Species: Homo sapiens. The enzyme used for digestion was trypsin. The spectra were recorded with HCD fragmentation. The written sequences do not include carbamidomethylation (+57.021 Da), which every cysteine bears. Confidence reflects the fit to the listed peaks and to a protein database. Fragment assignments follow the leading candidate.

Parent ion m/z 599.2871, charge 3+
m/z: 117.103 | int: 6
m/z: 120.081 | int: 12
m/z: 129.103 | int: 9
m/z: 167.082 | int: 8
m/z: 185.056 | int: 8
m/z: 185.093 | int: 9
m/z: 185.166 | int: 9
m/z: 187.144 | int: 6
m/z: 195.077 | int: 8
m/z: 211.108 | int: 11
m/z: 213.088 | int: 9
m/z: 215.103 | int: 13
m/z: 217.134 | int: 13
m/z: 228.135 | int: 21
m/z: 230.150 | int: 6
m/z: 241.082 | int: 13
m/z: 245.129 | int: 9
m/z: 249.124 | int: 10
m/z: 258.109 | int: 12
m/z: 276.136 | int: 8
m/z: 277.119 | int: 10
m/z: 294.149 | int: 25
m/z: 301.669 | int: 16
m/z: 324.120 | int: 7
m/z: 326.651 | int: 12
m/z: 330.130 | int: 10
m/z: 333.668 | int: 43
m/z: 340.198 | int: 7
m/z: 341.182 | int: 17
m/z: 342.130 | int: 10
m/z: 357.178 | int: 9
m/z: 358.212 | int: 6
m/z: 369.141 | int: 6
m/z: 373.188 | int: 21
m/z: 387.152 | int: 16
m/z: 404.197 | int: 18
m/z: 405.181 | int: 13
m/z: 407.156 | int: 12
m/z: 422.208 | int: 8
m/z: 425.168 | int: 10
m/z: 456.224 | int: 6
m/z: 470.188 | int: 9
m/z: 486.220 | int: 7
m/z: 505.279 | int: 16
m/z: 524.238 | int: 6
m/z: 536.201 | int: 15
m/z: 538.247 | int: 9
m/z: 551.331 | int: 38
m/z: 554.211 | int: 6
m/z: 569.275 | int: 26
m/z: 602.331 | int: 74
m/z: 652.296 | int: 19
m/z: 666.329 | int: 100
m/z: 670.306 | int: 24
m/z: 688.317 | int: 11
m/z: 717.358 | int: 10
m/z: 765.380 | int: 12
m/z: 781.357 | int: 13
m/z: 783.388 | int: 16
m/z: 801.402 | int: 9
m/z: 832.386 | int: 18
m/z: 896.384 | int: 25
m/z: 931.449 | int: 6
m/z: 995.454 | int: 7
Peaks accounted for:
ion	m/z
y2+	294.149
y3+	422.208
y4+	569.275
y5+	666.329
y5++	333.668
y6+	781.357
y7+	896.384
y8+	995.454
b2+	228.135
b3+	357.178
b4+	486.220
b6+	688.317
b7+	801.402
y1-H2O+	129.103
y2-CH4SO+	230.150
y3-CH4SO+	358.212
y3-H2O+	404.197
y3-NH3+	405.181
y4-CH4SO+	505.279
y5-CH4SO+	602.331
y5-CH4SO++	301.669
y6-CH4SO+	717.358
y7-CH4SO+	832.386
y8-CH4SO+	931.449
b2-NH3+	211.108
b6-H2O+	670.306
b7-H2O+	783.388
internal DP-CO	185.093
internal DP	213.088
internal VD	215.103
internal PF-CO	217.134
internal PF	245.129
internal QE	258.109
internal FQ	276.136
internal VDD	330.130
internal QEE-H2O	369.141
internal PFQ	373.188
internal QEE	387.152
F immonium	120.081
First choice: VQEETTLVDDPFQM(+15.99)K 0.99
PTMs: oxidation on M14 | Molecular formula: C77H122N18O29S | Precursor mass error: +2.7 ppm | Intensity explained: 71% | Bonds covered: 11 of 14 | Source protein: Splicing factor C9orf78 (C9orf78, Q9NZ63) | Order not shown by the fragments: V1-Q2, M14-K15